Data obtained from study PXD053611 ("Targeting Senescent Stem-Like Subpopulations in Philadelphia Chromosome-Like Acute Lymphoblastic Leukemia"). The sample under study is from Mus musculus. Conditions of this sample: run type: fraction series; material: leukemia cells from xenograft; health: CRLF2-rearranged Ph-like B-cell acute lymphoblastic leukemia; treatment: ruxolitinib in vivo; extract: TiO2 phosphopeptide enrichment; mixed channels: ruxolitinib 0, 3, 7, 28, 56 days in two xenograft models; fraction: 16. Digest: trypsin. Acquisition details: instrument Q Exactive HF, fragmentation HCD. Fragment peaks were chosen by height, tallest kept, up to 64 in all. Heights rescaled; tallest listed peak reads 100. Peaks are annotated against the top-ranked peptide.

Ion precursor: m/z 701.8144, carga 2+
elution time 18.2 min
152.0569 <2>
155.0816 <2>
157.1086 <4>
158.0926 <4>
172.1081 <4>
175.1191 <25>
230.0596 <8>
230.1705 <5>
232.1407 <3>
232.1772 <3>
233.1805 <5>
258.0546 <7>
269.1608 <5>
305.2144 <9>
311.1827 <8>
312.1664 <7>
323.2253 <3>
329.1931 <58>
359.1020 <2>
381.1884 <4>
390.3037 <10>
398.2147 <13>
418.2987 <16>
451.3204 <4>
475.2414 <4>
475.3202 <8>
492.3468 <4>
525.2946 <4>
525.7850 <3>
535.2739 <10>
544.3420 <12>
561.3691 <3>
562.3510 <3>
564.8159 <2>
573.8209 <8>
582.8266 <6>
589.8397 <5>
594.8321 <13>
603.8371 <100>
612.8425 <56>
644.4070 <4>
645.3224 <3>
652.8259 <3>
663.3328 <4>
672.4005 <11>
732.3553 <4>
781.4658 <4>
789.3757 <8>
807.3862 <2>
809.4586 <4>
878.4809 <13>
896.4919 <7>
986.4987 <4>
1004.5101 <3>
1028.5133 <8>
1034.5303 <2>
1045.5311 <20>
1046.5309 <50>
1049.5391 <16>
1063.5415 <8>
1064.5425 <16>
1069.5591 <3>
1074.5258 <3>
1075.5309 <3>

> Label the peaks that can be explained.
175.1191 → y1
232.1407 → y2
329.1931 → y3
418.2987 → b1
475.3202 → b2
157.1086 → y1-18
158.0926 → y1-17
311.1827 → y3-18
312.1664 → y3-17
398.2147 → y4-98
535.2739 → y5-98
663.3328 → y6-98
544.3420 → b3-98
672.4005 → b4-98
809.4586 → b5-98
390.3037 → a1
652.8259 → precursor-98^2
305.2144 → cleaved tag

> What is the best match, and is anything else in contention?
[TMTpro]-LGS[Phospho]QHS[Phospho]PGR [99%]

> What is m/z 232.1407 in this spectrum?
The ion y2 accounts for m/z 232.1407: the last 2 residues (GR), charge 1+.

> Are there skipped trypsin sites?
None were missed.